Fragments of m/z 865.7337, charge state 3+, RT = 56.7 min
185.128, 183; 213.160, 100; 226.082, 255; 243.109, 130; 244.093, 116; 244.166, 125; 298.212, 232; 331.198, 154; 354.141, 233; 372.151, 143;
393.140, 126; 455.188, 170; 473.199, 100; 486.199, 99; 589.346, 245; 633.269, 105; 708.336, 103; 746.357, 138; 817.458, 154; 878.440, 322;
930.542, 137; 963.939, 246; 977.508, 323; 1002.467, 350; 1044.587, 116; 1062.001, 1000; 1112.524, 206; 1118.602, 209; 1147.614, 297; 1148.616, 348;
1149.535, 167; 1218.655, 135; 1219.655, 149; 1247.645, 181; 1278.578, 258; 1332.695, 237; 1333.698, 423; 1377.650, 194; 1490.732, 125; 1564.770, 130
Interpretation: ENQTPVC[Carbamidomethyl]EFLVEFPGMRDDSPK
Estimated probability: 99%
Could also be: none in contention
PTMs: carbamidomethylation on C7
Calculated mass: 2594.1781 Da
Intensity explained: 52%
Source protein: Thylakoid-associated single-stranded DNA-binding protein slr1034 (slr1034, P73145)
Protein's organism: Synechocystis sp.
Identified fragments: y2+ +PK (244.166) | y3+ +S (331.198) | y9+ (1002.467) | y10+ +F (1149.535) | y11+ +E (1278.578) | y12+ +V (1377.650) | y13+ +L (1490.732) | y16++ +C[Carbamidomethyl]EF (963.939) | y18++ +PV (1062.001) | y19++ +T (1112.524) | b2+ +EN (244.093) | b3+ +Q (372.151) | b4+ +T (473.199) | b2-H2O+ (226.082) | b3-H2O+ (354.141) | b4-H2O+ (455.188) | internal-LV (213.160) | internal-NQ (243.109) | internal-PVC[Carbamidomethyl]E (486.199) | internal-PVC[Carbamidomethyl]EF (633.269) | internal-PVC[Carbamidomethyl]EFL (746.357)
Probably mixed in: IALVNAGIVGMTVSEVR (2+, m/z 864.99): b2+ (185.128) | b3+ (298.212) | y8+ (878.440) | y9+ (977.508) | y11+ (1147.614) | y12+ (1218.655) | y13+ (1332.695)

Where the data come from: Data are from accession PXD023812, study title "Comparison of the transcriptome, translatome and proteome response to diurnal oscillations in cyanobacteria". organism=Synechocystis sp. PCC 6803 substr. GT-I. Sample details: strain: PCC 6803 substrain GT-I; material: cells; medium: BG-11; setting: turbidostat photobioreactor, artificial day-night light regime, 7% CO2. Cleaved with trypsin. Spectra from Q Exactive HF, fragmentation method HCD.